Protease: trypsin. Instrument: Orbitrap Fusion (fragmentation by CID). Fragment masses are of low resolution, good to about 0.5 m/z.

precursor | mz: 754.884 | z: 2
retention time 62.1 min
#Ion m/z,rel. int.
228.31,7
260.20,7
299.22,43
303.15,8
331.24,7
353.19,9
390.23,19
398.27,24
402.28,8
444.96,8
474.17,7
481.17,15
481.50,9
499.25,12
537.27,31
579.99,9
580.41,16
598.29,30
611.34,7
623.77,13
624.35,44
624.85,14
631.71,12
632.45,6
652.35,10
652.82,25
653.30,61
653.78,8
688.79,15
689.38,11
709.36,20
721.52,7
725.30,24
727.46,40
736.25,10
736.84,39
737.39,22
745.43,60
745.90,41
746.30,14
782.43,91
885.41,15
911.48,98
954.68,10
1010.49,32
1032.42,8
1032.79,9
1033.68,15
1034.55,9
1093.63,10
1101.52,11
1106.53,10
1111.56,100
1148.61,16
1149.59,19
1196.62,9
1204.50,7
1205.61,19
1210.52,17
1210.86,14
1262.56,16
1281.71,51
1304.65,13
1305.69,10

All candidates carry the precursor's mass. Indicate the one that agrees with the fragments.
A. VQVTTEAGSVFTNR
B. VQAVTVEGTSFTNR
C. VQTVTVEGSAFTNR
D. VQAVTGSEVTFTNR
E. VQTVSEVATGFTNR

B: VQAVTVEGTSFTNR.

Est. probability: 99%
What each peak is:
1111.56 y10
911.48 y8
782.43 y7
745.43 prec-H2O²⁺
1281.71 y12
624.35 y5
299.22 b3
727.46 b7
1010.49 y9
537.27 y4
598.29 b6
725.30 y6
398.27 b4
709.36 b7-H2O
390.23 y3
1210.52 y11
580.41 b6-H2O
885.41 b9
499.25 b5
1101.52 b11-H2O
228.31 b2
632.45 y12-H2O²⁺